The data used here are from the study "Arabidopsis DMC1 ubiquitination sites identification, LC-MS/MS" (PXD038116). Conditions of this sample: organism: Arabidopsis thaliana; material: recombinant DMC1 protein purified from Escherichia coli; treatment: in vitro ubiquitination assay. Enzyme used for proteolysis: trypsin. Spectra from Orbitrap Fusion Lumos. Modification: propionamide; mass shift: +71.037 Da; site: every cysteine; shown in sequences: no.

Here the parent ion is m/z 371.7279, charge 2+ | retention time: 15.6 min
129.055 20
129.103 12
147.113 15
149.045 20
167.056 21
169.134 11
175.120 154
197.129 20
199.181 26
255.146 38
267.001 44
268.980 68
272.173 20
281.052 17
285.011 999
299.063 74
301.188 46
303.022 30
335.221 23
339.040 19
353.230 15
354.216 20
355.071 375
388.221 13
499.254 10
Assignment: IIQSPGK (very likely, 90%)
Mods: none
Theoretical neutral mass: 741.4385 Da
Share of listed intensity explained: 6%
Labelled peaks: 147.11: y1, 301.19: y3, 388.22: y4, 129.10: y1-18, 499.25: y5-17, 199.18: a2